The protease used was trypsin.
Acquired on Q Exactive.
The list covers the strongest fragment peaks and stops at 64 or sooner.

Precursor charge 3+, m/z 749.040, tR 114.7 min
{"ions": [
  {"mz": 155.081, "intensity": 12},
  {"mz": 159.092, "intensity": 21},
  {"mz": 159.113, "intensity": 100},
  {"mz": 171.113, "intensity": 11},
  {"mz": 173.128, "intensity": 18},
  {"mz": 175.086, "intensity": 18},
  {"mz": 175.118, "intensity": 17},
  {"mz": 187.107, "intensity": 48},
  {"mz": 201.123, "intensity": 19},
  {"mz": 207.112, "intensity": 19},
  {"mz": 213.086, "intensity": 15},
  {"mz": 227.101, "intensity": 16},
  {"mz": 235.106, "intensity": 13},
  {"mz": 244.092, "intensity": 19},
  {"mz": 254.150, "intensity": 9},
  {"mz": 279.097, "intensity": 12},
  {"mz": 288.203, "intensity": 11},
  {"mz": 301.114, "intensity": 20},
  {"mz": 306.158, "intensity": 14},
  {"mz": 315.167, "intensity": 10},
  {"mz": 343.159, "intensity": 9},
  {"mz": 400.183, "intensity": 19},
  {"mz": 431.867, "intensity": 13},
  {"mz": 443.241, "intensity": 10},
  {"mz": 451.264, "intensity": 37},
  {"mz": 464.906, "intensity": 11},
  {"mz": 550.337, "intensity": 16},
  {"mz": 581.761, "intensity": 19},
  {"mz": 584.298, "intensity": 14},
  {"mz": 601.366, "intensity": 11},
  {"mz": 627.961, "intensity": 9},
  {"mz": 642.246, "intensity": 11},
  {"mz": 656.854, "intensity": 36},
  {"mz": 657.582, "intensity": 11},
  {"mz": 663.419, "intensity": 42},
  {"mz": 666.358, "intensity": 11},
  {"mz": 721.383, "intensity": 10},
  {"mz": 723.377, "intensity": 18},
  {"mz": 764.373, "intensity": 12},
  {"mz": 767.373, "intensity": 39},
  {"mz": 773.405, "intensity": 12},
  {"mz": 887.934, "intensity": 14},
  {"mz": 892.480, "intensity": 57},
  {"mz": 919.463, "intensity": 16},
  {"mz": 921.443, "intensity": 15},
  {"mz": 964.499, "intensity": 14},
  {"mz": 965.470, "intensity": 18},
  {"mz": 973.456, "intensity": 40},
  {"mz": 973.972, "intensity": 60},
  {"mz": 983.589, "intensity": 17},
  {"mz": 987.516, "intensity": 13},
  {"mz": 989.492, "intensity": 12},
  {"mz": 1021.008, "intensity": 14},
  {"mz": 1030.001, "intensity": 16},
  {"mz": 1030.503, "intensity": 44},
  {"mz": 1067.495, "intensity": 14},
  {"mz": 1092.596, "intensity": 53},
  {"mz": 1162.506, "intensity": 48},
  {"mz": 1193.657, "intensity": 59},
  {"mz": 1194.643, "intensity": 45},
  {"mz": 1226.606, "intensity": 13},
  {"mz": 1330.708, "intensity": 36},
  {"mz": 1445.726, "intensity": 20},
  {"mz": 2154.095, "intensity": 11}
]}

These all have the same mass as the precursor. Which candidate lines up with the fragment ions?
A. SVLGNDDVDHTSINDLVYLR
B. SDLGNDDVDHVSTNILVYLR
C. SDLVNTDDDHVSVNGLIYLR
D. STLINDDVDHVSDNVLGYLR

(A)
Matched b and y ions by option: 15 for A, 6 for B, 4 for C and 4 for D.

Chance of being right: 99%
Annotated peaks: 159.113 -> a2, 171.113 -> int LG, 173.128 -> int SI-28, 175.118 -> y1, 187.107 -> b2, 201.123 -> int SI, 288.203 -> y2, 315.167 -> int SIN, 343.159 -> int IND, 400.183 -> int LGND, 451.264 -> y3, 550.337 -> y4, 656.854 -> y11-18^2, 663.419 -> y5, 723.377 -> y12^2, 887.934 -> y15^2, 892.480 -> y7, 973.456 -> y17^2, 1021.008 -> y18-18^2, 1030.001 -> y18^2, 1092.596 -> y9, 1193.657 -> y10, 1330.708 -> y11, 1445.726 -> y12